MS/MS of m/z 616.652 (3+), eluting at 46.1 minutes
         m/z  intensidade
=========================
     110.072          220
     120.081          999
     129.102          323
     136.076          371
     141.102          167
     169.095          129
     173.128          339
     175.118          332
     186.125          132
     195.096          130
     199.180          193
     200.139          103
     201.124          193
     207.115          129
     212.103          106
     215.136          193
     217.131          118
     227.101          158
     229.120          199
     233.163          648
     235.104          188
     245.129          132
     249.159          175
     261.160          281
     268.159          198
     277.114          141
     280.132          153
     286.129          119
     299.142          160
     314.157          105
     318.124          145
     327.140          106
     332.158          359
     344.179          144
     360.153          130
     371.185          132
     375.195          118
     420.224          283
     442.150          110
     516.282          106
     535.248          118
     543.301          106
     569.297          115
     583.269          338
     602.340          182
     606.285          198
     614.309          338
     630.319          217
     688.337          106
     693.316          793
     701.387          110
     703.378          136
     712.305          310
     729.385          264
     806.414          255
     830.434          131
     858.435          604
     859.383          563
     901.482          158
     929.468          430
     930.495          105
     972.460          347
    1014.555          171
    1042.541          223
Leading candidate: DRVTSAVEALLSADSASR, 0.99
Explained intensity: 29%
Bonds covered: 10 of 17
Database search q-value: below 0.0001
From protein: ubiquitinyl hydrolase 1 (USP5, A0A5F9CQ02)
Taxon: Oryctolagus cuniculus
Order not shown by the fragments: D1-A6, S15-S17
What each peak is: 175.118: y1, 245.129: y2-NH3, 420.224: y4, 535.248: y5, 606.285: y6, 630.319: b6, 693.316: y7, 729.385: b7, 806.414: y8, 830.434: a8, 858.435: b8, 901.482: y9-H2O, 929.468: b9, 1014.555: a10, 1042.541: b10

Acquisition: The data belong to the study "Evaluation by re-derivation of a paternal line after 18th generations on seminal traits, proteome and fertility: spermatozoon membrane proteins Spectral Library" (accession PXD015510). In terms of species, the sample is from Oryctolagus cuniculus cuniculus. Conditions of this sample: strain: paternal line R; material: spermatozoa. Enzyme used for proteolysis: trypsin. What were the spectra measured on? TripleTOF 5600.